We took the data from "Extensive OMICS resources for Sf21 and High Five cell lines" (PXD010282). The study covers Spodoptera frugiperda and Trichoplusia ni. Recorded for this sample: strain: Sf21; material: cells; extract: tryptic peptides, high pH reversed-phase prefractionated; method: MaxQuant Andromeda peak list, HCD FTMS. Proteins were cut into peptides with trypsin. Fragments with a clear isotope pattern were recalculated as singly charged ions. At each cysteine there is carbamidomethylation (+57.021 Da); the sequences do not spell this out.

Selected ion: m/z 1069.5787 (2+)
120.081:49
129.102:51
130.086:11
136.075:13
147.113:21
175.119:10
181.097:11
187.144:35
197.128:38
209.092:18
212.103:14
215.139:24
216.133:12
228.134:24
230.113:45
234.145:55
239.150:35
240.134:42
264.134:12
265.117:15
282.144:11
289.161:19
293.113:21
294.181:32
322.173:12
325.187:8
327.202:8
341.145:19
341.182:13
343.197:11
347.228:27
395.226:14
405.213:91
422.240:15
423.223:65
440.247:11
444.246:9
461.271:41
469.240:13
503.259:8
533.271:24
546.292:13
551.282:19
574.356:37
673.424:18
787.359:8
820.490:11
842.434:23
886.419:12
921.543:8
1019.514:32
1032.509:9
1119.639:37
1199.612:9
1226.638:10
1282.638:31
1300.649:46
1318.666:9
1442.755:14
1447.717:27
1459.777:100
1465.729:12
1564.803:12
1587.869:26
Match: [Gln->pyro-Glu]-QPLTQKPNEPTTFVLNLSK (prob. 0.99)
Chemical formula: C97H156N24O30 | Precursor mass error: +0.4 ppm | Cleavages seen: 14 of 18
Fragment assignments: 120.081 [imm F], 129.102 [y1-H2O], 130.086 [y1-NH3], 147.113 [y1], 181.097 [a2], 187.144 [internal LT-CO], 197.128 [internal LT-H2O], 209.092 [b2], 212.103 [internal PN], 215.139 [internal LT], 216.133 [y2-H2O], 228.134 [internal LN], 230.113 [internal TQ], 234.145 [y2], 294.181 [a3], 322.173 [b3], 325.187 [internal LTQ-H2O], 327.202 [internal VLN], 341.145 [internal PNE], 343.197 [internal LTQ], 347.228 [y3], 395.226 [a4], 405.213 [b4-H2O], 423.223 [b4], 440.247 [internal PLTQ], 444.246 [y4-NH3], 461.271 [y4], 469.240 [internal KPNE], 533.271 [b5-H2O], 546.292 [internal PTTFV], 551.282 [b5], 574.356 [y5], 673.424 [y6], 820.490 [y7], 921.543 [y8], 1019.514 [b9], 1119.639 [y10], 1199.612 [b11-H2O], 1300.649 [b12-H2O], 1318.666 [b12], 1442.755 [y13-NH3], 1447.717 [b13-H2O], 1459.777 [y13], 1465.729 [b13], 1564.803 [b14], 1587.869 [y14]